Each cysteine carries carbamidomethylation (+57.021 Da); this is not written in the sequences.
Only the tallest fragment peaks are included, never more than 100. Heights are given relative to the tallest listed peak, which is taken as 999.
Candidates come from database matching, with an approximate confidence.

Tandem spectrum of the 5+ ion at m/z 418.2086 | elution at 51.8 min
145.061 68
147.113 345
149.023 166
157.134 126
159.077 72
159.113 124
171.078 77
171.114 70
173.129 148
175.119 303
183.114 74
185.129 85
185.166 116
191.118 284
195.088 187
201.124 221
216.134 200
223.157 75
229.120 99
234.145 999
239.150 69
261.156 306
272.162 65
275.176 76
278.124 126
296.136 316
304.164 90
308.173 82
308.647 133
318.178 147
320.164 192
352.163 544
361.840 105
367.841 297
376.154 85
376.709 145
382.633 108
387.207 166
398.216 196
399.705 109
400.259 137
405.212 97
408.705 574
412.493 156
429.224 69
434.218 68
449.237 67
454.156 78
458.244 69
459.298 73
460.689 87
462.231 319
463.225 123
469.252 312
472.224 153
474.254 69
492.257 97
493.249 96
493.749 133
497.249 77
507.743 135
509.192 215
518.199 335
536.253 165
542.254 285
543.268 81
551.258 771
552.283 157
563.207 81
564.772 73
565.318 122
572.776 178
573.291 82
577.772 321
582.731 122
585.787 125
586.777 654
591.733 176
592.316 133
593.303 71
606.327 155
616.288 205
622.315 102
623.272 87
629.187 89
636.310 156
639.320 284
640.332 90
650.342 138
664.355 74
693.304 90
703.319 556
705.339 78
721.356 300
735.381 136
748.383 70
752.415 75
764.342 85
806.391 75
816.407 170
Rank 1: TGHITTHHTDAVLSM[Oxidation]AHNK
Assignment confidence: very strong
Alternatives: none found
Modified residues: oxidation on M15; Chemical formula: C87H139N29O29S; Backbone bonds with an ion: 12 of 18; Protein: Periodic tryptophan protein 1 (PWP1, P21304); Protein's organism: Saccharomyces cerevisiae; Observed mass: 2086.007 Da; Stretches of unproven order: T1-G2, I4-T9
Peak annotations: y1 at 147.113, y2 at 261.156, y3 at 398.216, y4 at 469.252, y5 at 616.288, y5^2 at 308.647, y6 at 703.319, y6^2 at 352.163, y7 at 816.407, y7^2 at 408.705, y8^2 at 458.244, b2 at 159.077, b3 at 296.136, b9^2 at 493.749, b10^2 at 551.258, b10^3 at 367.841, b11^2 at 586.777, b12^2 at 636.310, y6-64 at 639.320, y6-64^2 at 320.164, y7-64^2 at 376.709, y8-18^2 at 449.237, b3-18 at 278.124, b5-18 at 492.257, b6-18 at 593.303, b8-18^2 at 434.218, b10-18^2 at 542.254, b11-18^2 at 577.772, AV internal at 171.114, LS-28 internal at 173.129, LS-18 internal at 183.114, GH internal at 195.088, LS internal at 201.124, GHI internal at 308.173

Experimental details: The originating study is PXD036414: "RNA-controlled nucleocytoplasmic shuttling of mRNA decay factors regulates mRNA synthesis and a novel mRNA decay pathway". Source organism: Saccharomyces cerevisiae. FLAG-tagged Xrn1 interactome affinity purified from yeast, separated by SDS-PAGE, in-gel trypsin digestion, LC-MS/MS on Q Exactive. Experimental condition: treatment: anti-FLAG pull-down (bait Xrn1-FLAG); extract: SDS-PAGE in-gel tryptic digest. The proteins were cleaved with trypsin. Acquired on Q Exactive with HCD.